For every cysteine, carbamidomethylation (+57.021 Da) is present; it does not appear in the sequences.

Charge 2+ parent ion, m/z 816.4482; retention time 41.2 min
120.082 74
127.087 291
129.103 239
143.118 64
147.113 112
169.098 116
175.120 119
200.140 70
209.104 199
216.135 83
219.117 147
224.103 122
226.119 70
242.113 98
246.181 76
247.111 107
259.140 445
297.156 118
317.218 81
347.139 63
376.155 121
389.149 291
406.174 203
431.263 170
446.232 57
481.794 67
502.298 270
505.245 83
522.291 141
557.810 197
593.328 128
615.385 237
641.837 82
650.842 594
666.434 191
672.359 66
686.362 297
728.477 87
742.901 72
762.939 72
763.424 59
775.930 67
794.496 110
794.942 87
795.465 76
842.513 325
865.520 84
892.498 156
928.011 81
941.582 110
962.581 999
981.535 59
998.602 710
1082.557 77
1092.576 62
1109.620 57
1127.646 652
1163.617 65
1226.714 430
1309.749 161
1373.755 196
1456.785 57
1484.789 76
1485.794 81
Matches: {"SK(carb)M(ox)VEGVNILANAVK": "90%"}
Mods: carbamylation on K2 and oxidation on M3 | Calculated monoisotopic mass: 1630.8712 Da | Mass error: +6.5 ppm | Bond coverage: 12 of 14 | Precursor neutral mass: 1630.882 Da
Peak labels:
mz,ion
147.113,y1
246.181,y2
317.218,y3
431.263,y4
502.298,y5
615.385,y6
842.513,y8
941.582,y9
998.602,y10
1127.646,y11
1226.714,y12
1373.755,y13
259.140,b2
406.174,b3
505.245,b4
129.103,y1-H2O
1309.749,y13-CH4SO
242.113,b2-NH3
389.149,b3-NH3
219.117,internal M(ox)V-CO
247.111,internal M(ox)V
376.155,internal M(ox)VE

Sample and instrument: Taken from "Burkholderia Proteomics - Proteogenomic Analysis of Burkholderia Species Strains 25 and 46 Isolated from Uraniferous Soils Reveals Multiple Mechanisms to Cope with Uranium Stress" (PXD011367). The specimen is from Burkholderia sp. H5.7(2011). Sample conditions: strain: SRS-46; genome: SAMN08567954; material: cells; treatment: untreated (no uranium); dose: 0 µM uranium; time: 1 day; medium: 4 M medium with 0.04% yeast extract. Digestion was done with trypsin. Mass spectrometer used: Q Exactive.